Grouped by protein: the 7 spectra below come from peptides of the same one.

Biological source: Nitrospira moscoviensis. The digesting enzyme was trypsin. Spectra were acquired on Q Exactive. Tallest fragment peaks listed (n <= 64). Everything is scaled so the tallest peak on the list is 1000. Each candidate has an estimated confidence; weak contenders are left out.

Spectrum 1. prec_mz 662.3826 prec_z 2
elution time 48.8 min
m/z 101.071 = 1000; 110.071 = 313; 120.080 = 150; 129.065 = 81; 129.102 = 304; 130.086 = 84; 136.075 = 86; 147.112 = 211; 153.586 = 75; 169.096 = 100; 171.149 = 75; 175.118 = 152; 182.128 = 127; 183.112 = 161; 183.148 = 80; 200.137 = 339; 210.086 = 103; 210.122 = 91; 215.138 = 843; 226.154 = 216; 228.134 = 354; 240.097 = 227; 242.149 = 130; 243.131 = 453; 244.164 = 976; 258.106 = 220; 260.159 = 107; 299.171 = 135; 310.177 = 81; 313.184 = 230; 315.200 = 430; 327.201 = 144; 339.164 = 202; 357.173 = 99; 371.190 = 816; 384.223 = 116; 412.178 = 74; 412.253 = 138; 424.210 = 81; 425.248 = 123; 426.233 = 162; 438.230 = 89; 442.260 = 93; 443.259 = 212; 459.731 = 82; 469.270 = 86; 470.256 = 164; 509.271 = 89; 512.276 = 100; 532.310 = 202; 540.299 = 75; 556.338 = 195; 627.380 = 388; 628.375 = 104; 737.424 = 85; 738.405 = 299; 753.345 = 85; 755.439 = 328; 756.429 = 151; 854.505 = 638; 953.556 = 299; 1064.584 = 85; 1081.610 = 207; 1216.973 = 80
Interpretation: LEQVVQALQAPK
Match probability: 99%
Peak identities:
101.071: Q immonium
244.164: y2
215.138: a2
371.190: b3
854.505: y8
243.131: b2
315.200: y3
627.380: y6
228.134: int. QV
200.137: int. QV-CO
755.439: y7
129.102: y1-H2O
738.405: y7-NH3
313.184: int. QAL
240.097: int. EQ-H2O
258.106: int. EQ
226.154: y2-H2O
443.259: y4
147.112: y1
339.164: int. EQV-H2O
556.338: y5
470.256: b4
426.233: y4-NH3
327.201: int. QVV
412.253: int. VQAL
299.171: int. VQA
242.149: int. LQ
425.248: y4-H2O
384.223: int. ALQA
169.096: int. AP
357.173: int. EQV
442.260: a4
130.086: y1-NH3

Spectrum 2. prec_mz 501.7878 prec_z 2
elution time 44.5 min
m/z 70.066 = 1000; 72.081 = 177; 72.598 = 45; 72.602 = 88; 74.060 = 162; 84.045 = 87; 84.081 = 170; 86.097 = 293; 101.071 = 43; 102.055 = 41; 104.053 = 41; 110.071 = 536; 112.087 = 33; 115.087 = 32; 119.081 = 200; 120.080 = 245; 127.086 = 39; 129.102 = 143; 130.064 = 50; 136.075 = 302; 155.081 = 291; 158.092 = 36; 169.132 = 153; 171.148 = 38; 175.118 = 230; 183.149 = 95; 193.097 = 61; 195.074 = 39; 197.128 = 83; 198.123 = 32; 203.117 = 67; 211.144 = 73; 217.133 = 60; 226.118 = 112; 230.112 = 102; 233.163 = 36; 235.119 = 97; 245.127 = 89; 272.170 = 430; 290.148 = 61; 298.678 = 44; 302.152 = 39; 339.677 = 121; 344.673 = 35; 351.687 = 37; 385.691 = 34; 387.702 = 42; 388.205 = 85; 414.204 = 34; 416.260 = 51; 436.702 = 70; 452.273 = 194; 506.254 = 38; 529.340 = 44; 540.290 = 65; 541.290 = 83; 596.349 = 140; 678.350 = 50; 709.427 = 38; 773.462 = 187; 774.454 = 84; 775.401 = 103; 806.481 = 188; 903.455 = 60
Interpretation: TQPFILGAR
Match probability: 99%
Peak identities:
70.066: P immonium
86.097: L/I immonium
120.080: F immonium
175.118: y1
773.462: y7
74.060: a1
230.112: b2
84.045: Q-NH3 immonium
416.260: y4
529.340: y5
101.071: Q immonium
158.092: y1-NH3
112.087: R-NH3 immonium

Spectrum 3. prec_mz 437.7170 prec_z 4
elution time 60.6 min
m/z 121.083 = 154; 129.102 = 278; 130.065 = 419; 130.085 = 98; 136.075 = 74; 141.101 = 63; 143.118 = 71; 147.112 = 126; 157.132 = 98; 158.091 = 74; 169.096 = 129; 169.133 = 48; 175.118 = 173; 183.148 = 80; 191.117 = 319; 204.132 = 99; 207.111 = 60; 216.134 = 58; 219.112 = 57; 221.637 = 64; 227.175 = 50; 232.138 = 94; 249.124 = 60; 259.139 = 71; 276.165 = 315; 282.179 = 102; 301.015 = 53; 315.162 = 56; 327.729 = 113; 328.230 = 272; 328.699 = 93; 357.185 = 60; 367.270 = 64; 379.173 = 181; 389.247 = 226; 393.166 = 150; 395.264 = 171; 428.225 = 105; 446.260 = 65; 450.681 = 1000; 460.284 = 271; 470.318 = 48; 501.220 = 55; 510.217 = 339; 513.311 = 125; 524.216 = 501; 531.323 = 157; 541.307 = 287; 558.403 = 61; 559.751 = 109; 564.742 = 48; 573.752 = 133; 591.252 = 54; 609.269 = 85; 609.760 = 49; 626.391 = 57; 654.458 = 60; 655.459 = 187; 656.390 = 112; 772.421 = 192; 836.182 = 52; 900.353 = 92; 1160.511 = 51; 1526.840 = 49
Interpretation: GDRFDGHDFVAAALTR
Match probability: 99%
Peak identities:
450.681: b8++
524.216: b9++
276.165: y2
460.284: y4
389.247: y3
175.118: y1
531.323: y5
393.166: b7++
573.752: b10++
513.311: y5-H2O
900.353: b8
609.269: b11++
158.091: y1-NH3
259.139: y2-NH3
221.637: y4-H2O++
591.252: b5
564.742: b10-H2O++

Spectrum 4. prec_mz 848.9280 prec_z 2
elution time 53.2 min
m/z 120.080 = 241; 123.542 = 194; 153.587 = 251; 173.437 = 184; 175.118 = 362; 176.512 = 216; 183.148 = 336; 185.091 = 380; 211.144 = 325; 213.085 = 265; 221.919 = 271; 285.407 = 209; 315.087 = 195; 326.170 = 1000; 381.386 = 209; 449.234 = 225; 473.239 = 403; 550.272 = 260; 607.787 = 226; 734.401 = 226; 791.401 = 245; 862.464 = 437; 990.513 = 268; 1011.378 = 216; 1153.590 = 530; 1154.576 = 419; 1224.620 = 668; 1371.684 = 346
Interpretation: DPLFAYQQLATHHR
Match probability: 99%
Peak identities:
326.170: b3
1224.620: y10
1153.590: y9
862.464: y7
473.239: b4
185.091: a2
175.118: y1
1371.684: y11
183.148: int. PL-CO
211.144: int. PL
990.513: y8
213.085: b2
120.080: F immonium
734.401: y6
449.234: y3

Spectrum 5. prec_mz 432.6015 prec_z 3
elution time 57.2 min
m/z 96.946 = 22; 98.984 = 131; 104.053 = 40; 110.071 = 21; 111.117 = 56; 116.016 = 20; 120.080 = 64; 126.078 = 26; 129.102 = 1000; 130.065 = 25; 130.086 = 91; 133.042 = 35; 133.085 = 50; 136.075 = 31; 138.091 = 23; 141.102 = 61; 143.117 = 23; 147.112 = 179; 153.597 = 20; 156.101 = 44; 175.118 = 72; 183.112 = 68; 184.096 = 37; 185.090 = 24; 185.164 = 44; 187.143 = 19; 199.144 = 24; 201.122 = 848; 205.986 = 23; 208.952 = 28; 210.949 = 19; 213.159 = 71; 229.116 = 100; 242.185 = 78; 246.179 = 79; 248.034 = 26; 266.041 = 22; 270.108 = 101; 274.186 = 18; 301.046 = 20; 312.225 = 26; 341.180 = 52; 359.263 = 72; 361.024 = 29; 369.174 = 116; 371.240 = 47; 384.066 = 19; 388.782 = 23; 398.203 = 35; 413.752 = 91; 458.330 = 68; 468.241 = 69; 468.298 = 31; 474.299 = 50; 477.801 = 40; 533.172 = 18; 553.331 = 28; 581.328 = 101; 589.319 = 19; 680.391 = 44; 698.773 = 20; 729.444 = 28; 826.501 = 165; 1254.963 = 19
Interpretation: DLIKPGDVVLVK
Match probability: 99%
Peak identities:
129.102: y1-H2O
201.122: a2
147.112: y1
826.501: y8
369.174: int. PGDV
270.108: int. PGD
581.328: int. PGDVVL
229.116: b2
413.752: y8++
130.086: y1-NH3
246.179: y2
359.263: y3
468.241: int. PGDVV
458.330: y4
477.801: y9++
398.203: int. KPGD
729.444: y7
312.225: int. VVL

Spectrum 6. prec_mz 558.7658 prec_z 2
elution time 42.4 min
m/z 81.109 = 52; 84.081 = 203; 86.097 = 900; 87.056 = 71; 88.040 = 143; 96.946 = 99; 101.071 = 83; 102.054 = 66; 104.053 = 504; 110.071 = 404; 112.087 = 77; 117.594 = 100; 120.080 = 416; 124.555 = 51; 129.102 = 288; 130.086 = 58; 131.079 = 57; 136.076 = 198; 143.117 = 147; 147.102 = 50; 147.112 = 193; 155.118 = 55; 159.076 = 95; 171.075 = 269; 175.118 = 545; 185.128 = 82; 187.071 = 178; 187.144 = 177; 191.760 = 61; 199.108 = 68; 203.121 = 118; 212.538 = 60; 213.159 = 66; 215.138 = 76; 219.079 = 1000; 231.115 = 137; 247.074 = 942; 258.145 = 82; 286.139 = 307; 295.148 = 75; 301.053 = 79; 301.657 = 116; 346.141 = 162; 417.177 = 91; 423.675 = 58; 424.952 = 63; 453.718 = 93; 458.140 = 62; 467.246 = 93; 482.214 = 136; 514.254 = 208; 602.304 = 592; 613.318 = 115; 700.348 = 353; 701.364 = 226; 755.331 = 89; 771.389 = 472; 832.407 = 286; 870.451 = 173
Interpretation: DMVASVMAHR
Match probability: 99%
Peak identities:
219.079: a2
247.074: b2
175.118: y1
104.053: M immonium
771.389: y7
110.071: H immonium
700.348: y6
514.254: y4
870.451: y8
346.141: b3
88.040: a1
231.115: int. MV
203.121: int. MV-CO
613.318: y5
159.076: int. AS
417.177: b4
258.145: int. VAS
112.087: R-NH3 immonium
295.148: y2-NH3
131.079: int. AS-CO

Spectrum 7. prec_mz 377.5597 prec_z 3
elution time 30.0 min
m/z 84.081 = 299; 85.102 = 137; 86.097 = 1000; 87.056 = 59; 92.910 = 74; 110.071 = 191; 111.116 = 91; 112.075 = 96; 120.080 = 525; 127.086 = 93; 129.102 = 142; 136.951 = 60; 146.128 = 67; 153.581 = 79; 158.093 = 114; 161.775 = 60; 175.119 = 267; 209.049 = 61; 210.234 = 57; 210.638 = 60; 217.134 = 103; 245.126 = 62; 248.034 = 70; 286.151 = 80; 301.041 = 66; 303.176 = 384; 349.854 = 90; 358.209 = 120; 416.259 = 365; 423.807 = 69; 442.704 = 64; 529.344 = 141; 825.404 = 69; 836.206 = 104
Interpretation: KTQPFILGAR
Match probability: 99%
Peak identities:
86.097: L/I immonium
120.080: F immonium
303.176: y3
416.259: y4
84.081: K-NH3 immonium
175.119: y1
529.344: y5
358.209: b3
158.093: y1-NH3
217.134: int. PF-CO
286.151: y3-NH3
245.126: int. PF

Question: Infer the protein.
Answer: UDP-N-acetylmuramoyl-tripeptide--D-alanyl-D-alanine ligase (murF, A0A0K2G873).

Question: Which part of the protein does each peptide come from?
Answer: GDRFDGHDFVAAALTR (51-66), KTQPFILGAR (90-99), TQPFILGAR (91-99), DPLFAYQQLATHHR (100-113), DMVASVMAHR (134-143), DLIKPGDVVLVK (445-456), LEQVVQALQAPK (463-474).

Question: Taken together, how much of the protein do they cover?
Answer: Sequence coverage is 15% (74 of 481 residues).